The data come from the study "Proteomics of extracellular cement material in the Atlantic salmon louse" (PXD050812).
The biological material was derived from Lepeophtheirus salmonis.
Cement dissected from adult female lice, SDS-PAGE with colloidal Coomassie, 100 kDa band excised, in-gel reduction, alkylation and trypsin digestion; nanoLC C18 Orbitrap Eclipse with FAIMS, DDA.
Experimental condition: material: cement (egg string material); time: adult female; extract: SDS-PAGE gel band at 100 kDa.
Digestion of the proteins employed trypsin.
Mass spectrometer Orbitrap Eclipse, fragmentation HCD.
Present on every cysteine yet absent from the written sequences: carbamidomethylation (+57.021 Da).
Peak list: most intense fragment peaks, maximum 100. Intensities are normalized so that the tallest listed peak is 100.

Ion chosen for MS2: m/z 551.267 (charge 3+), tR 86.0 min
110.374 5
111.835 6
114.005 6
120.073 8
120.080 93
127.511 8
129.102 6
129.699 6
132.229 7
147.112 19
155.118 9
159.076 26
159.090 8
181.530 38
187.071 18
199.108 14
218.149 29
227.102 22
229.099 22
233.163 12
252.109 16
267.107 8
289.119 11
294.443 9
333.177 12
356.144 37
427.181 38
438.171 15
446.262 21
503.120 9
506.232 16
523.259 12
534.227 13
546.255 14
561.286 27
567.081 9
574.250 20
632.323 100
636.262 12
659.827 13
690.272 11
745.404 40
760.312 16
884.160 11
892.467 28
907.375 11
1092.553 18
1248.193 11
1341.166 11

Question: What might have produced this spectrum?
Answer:
  DAFPEEAFIADIDAK 99%

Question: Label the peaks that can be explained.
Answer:
147.112: y1
218.149: y2
333.177: y3
446.262: y4
561.286: y5
632.323: y6
745.404: y7
892.467: y8
1092.553: y10
659.827: y12++
187.071: b2
760.312: b7
907.375: b8
129.102: y1-H2O
159.076: a2
199.108: internal PE-CO
227.102: internal PE
356.144: internal PEE
427.181: internal PEEA
574.250: internal PEEAF
120.080: immonium F

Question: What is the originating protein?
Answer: ATP citrate synthase (Atpcl, A0A0K2TEG0), residues 60 to 74 (other genes whose proteins hold it: 1).

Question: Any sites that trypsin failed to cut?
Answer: None.

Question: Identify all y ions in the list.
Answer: y1, y2, y3, y4, y5, y6, y7, y8, y10 and y12.